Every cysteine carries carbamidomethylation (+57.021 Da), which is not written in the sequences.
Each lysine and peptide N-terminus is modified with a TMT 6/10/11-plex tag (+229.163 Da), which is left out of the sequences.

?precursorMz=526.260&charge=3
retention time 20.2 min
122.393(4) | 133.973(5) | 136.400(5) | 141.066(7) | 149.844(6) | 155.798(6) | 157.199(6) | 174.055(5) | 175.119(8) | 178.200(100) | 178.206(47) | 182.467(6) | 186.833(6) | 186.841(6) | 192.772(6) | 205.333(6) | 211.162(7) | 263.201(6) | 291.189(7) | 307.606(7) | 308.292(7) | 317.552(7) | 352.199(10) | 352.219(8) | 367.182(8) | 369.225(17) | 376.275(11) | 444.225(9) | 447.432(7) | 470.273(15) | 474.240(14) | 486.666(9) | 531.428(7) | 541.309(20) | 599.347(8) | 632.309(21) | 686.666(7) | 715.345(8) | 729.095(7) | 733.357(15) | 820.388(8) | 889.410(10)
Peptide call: EDTGTSSEATPPR, 99%
Elemental formula: C61[13C]4H106N17[15N]O27
Explained intensity: 30%
Backbone bonds with an ion: 8 of 12
Protein: Z-DNA-binding protein 1 (Zbp1, Q9QY24)
Protein's organism: Mus musculus
Neutral mass: 1575.758 Da
Residues whose order the peaks leave open: E1-D2, T3-G4, S7-E8
Identified fragments: 175.119 y1, 369.225 y3, 470.273 y4, 541.309 y5, 474.240 b2, 632.309 b4, 733.357 b5, 820.388 b6, 352.199 y3-NH3, 715.345 b5-H2O, 889.410 b7-H2O

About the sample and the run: The sample was prepared from Mus musculus. Recorded for this sample: run type: fraction series; material: liver; genotype: Hlcs floxed; time: 24 h fasted; tmt mix: eGFP-injected control and iCre-injected Hlcs liver knockout; fraction: 10. The proteins had been digested by trypsin. MS2 spectra: HCD, acquired on Orbitrap Fusion Lumos.